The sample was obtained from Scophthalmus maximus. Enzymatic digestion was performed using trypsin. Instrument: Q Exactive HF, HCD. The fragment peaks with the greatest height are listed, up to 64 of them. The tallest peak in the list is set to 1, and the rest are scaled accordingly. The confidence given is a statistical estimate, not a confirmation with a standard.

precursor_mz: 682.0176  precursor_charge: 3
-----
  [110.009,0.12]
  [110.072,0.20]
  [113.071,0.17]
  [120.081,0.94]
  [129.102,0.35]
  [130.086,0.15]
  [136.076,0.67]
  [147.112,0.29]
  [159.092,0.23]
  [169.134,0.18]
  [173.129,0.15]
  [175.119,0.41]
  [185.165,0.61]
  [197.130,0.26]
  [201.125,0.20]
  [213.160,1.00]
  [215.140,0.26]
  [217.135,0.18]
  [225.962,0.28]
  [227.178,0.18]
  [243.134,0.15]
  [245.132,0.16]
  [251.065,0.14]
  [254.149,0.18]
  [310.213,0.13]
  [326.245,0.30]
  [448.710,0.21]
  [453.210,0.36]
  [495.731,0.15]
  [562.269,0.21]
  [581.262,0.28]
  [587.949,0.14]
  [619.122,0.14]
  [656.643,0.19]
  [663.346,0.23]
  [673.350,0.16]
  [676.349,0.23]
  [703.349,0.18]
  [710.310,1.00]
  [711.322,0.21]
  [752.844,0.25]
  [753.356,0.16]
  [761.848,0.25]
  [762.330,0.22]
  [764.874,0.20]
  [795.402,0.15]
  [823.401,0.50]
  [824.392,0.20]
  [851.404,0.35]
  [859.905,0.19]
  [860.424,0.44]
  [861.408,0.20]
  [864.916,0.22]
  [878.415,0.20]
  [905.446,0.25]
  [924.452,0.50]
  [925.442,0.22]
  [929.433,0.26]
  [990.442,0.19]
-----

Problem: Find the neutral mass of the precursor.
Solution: 2043.031 Da, the result of (m/z minus 1.00728) times 3.

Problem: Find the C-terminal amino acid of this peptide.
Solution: R = arginine.

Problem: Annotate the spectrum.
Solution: 136.076 (Y immonium), 169.134 (PV-CO internal), 175.119 (y1), 185.165 (a2), 197.130 (PV internal), 213.160 (b2), 215.140 (TL internal), 243.134 (LE internal), 254.149 (PVG internal), 310.213 (VLP internal), 326.245 (b3), 453.210 (y3), 581.262 (y4), 676.349 (precursor-NH3+++), 710.310 (y5), 752.844 (y14-H2O++), 761.848 (y14++), 823.401 (y6), 851.404 (y16-NH3++), 859.905 (y16++), 924.452 (y7)

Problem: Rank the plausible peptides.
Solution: LVLPVGPDGGSQTLEQYDR, 0.99

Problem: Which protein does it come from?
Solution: Protein-L-isoaspartate(D-aspartate) O-methyltransferase (F2P81_003509, A0A6A4TNL1), residues 257 to 275; the same sequence is also encoded elsewhere (other genes: 2).

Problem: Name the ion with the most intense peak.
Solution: That peak, m/z 710.310, is y5: the last 5 residues (EQYDR), charge 1+.